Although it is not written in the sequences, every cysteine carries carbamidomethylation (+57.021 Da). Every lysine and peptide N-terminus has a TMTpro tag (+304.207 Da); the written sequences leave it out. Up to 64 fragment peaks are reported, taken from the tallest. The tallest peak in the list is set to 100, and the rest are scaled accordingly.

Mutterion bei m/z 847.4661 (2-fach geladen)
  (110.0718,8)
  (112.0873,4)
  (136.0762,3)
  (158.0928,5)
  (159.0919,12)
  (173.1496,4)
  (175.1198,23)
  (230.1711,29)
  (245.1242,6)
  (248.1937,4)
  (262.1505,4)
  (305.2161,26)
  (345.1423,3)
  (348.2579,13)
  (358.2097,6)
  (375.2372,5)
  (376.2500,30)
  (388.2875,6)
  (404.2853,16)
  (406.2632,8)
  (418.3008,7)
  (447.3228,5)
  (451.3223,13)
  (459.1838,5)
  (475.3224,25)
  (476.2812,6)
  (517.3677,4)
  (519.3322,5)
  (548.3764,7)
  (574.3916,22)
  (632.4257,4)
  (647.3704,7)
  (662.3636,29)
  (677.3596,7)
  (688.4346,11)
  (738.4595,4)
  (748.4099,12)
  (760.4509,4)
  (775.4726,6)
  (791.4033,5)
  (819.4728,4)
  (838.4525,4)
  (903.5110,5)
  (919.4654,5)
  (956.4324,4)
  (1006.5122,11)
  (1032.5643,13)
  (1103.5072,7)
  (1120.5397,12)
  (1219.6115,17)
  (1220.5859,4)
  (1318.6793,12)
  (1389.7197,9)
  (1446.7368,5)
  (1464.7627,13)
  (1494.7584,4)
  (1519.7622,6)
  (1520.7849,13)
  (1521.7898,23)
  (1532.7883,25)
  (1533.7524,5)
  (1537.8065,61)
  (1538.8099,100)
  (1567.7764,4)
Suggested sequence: AVVNSQEWTLSR
Match probability: 99%
Also possible: none
PTMs: only the fixed ones
Monoisotopic mass: 1692.9120 Da
Precursor mass error: +3.3 ppm
Intensity explained: 44%
Cleavages seen: 11 of 11
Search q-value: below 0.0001
Species: Mus musculus
Matched peaks: 376.25 b1 | 662.36 y5 | 305.22 tag ion | 475.32 b2 | 175.12 y1 | 574.39 b3 | 1219.61 y10 | 1032.56 b7 | 348.26 a1 | 1120.54 y9 | 159.09 imm. W | 1318.68 y11 | 688.43 b4 | 1006.51 y8 | 1103.51 y9-NH3 | 775.47 b5 | 245.12 y2-NH3 | 358.21 y3-NH3 | 476.28 y4 | 375.24 y3 | 903.51 b6 | 791.40 y6 | 919.47 y7 | 447.32 a2 | 158.09 y1-NH3 | 459.18 NSQE internal | 262.15 y2 | 112.09 imm. R-NH3 | 838.45 prec-H2O++ | 345.14 SQE internal

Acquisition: Origin (species): Mus musculus. Experimental condition: material: medial prefrontal cortex. The proteins underwent trypsin digestion. Acquisition was done on Orbitrap Fusion Lumos.